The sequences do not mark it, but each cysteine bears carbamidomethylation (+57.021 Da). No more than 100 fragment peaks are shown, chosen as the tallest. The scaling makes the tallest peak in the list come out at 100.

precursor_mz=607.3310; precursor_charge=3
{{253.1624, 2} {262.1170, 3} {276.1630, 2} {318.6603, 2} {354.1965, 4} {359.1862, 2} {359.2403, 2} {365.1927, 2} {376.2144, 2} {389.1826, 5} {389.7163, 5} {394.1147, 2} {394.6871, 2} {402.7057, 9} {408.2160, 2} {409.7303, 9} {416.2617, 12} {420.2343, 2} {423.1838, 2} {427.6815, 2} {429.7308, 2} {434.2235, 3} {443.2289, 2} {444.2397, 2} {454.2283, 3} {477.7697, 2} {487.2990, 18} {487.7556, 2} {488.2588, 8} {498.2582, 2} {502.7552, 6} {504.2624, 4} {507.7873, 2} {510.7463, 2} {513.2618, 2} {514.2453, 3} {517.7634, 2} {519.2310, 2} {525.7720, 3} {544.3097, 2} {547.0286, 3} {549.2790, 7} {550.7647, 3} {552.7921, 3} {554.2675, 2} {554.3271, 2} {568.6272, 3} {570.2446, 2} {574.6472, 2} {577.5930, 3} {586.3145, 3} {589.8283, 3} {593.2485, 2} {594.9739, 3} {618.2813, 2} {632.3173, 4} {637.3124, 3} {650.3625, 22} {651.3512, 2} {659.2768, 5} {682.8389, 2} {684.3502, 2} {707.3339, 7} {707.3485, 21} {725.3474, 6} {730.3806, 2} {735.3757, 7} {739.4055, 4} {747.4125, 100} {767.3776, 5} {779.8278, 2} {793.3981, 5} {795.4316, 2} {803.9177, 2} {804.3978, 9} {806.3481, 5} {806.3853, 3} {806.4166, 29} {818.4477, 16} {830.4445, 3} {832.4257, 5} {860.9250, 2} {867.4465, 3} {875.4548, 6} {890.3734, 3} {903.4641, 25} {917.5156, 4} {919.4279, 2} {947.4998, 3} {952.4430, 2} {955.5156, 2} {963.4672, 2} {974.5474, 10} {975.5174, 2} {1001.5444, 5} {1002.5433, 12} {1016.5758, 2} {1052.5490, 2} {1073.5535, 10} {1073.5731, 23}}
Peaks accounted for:
| m/z | ion |
|---|---|
| 747.4125 | y7 |
| 806.4166 | b8 |
| 903.4641 | b9 |
| 1073.5731 | b11 |
| 650.3625 | y6 |
| 487.2990 | y5 |
| 818.4477 | y8 |
| 1002.5433 | b10 |
| 416.2617 | y4 |
| 974.5474 | a10 |
| 409.7303 | y8++ |
| 549.2790 | b5 |
| 735.3757 | b7 |
| 389.1826 | int PYAG |
| 917.5156 | y9 |
| 739.4055 | y15-H2O++ |
| 730.3806 | y7-NH3 |
| 443.2289 | b9-H2O++ |
| 318.6603 | b6++ |
| 359.1862 | b7-H2O++ |
| 507.7873 | y10++ |
| 359.2403 | y3 |
| 803.9177 | y16-NH3++ |
Proposed peptide: VPQSHSVAPVAPYAGALR (99%)
Mods: none | Molecular formula: C82H130N24O23 | Calculated mass: 1818.9741 Da | Precursor error: -1.6 ppm | Cleavages seen: 11 of 17 | Organism: Caulobacter vibrioides

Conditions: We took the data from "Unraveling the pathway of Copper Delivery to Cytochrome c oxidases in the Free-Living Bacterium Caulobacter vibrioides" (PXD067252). Organism of origin: Caulobacter vibrioides NA1000. Sample details: strain: NA1000; material: whole cells. Protease for the digest: trypsin. Source instrument: timsTOF Pro.